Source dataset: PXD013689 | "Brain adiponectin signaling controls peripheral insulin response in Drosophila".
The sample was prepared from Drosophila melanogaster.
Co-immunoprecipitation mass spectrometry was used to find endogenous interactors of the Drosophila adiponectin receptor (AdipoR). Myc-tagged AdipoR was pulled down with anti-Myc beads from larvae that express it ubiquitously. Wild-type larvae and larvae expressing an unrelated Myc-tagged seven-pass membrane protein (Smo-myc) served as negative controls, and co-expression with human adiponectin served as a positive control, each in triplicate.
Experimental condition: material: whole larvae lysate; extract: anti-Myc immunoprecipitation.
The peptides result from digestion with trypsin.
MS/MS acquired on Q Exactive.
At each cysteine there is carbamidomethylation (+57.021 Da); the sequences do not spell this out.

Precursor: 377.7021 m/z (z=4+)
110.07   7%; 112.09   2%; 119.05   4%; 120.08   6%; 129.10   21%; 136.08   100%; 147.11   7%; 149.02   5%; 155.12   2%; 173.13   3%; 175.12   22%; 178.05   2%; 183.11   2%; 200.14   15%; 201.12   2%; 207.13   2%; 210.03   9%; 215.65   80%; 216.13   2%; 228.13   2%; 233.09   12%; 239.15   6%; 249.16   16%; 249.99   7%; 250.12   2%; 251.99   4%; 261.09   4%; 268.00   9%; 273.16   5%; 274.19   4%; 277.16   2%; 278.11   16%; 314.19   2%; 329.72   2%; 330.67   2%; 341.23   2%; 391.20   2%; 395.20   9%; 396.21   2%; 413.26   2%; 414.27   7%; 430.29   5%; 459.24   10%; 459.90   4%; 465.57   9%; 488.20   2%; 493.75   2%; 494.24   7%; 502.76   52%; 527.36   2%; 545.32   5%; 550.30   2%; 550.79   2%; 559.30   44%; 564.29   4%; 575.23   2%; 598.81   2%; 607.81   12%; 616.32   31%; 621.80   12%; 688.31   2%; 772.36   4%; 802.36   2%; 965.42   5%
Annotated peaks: 175.12 (y1 +R); 430.29 (y3 +VR); 215.65 (y3++); 545.32 (y4 +D); 273.16 (y4++); 330.67 (y5++ +D); 395.20 (y6++ +E); 459.24 (y7++ +K); 502.76 (y8++ +S); 559.30 (y9++ +L); 616.32 (y10++ +N); 465.57 (y11+++ +Y); 277.16 (b2 +LY); 391.20 (b3 +N); 314.19 (y2-NH3); 413.26 (y3-NH3); 207.13 (y3-NH3++); 772.36 (y6-NH3); 493.75 (y8-H2O++); 494.24 (y8-NH3++); 550.30 (y9-H2O++); 550.79 (y9-NH3++); 607.81 (y10-NH3++); 249.16 (a2); 173.13 (int LS-CO); 183.11 (int LS-H2O); 200.14 (int NL-CO); 201.12 (int LS); 228.13 (int NL); 250.12 (int YN-CO); 278.11 (int YN); 488.20 (int KEDD); 112.09 (imm(R-NH3)); 136.08 (imm(Y))
Leading candidate: LYNLSKEDDVRR
Confidence in the match: 99%
Theoretical neutral mass: 1506.7791 Da
Error: +0.2 ppm
Share of listed intensity explained: 75%
Bond coverage: 10 of 11
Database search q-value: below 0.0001
Observed mass: 1506.779 Da
Stretches of unproven order: V10-R11